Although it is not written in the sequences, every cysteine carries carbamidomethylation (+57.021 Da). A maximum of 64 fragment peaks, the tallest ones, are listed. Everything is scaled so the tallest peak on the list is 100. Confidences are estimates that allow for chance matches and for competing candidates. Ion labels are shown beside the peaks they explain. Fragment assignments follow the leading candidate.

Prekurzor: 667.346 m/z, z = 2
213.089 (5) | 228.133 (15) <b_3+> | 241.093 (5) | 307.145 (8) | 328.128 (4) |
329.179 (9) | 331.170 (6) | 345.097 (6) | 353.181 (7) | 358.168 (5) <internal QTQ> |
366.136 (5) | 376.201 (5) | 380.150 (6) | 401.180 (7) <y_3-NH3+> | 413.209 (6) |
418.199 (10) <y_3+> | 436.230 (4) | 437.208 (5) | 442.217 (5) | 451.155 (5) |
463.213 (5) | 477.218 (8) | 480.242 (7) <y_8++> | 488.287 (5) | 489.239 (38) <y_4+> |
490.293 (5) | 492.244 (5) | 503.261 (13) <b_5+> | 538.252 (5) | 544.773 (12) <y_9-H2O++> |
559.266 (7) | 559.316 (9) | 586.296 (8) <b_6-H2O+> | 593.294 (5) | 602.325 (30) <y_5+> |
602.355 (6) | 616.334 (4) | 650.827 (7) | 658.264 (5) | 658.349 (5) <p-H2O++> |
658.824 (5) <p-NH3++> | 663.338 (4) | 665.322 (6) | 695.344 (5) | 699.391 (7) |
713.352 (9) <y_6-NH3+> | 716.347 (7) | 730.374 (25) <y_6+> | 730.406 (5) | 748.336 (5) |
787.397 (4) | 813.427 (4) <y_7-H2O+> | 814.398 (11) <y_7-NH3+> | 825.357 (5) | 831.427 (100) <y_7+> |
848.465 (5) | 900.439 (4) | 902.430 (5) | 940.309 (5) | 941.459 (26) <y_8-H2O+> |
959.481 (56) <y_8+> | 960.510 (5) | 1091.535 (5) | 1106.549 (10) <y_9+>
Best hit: GGLFQTQIANER
ID confidence: 0.99
Runners-up: none
Chemical formula: C57H92N18O19; Matched intensity: 62%; Residues the ladder does not order: G1-L3, N10-R12

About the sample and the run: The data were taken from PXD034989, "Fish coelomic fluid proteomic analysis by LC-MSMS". The peptides result from digestion with trypsin. Analysis was carried out on timsTOF Pro.